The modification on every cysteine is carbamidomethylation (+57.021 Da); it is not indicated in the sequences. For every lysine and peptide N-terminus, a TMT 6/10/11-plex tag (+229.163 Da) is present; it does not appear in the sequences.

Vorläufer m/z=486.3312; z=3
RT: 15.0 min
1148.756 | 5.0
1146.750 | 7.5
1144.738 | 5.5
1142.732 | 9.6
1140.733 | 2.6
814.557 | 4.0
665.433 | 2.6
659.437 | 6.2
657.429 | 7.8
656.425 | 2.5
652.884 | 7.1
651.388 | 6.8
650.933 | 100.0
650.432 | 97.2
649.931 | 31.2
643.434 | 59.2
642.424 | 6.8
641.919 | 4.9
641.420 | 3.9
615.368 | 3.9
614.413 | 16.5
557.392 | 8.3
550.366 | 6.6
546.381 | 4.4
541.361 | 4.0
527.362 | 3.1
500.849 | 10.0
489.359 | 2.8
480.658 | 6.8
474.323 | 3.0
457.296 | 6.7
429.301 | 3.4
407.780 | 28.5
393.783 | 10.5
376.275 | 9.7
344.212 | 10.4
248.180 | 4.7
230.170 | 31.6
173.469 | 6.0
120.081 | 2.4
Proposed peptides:
- NLKPGLK (very high)
Chemical formula: C59[13C]12H124N13[15N]3O15 | Mass error: -1.9 ppm | Bond coverage: 6 of 6 | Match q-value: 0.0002 | Protein match: glucan endo-1,3-beta-D-glucosidase (CTHT_0003990, G0RZS2) | Location: 700-706 | Organism: Chaetomium thermophilum | Precursor neutral mass: 1455.972 Da | Order not fixed by the main ion series: none
Fragment matches:
230.170 → intact tag
344.212 → b1
376.275 → y1
407.780 → b3^2
429.301 → a2
457.296 → b2
480.658 → precursor-17^3
489.359 → y2
500.849 → y5^2
541.361 → b6^2
546.381 → y3
557.392 → y6^2
643.434 → y4
814.557 → b3

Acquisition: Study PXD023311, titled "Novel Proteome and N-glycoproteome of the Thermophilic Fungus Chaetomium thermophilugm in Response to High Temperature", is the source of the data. Species: Thermochaetoides thermophila. Sample details: strain: CGMCC 3.17990; material: mycelium; medium: CCM medium; time: 3 days growth; temperature: 30, 50 and 55 °C mixed in one TMT set; fraction: 15. Proteolysis was carried out with trypsin. Mass spectrometer: Q Exactive Plus. Fragmentation method: HCD.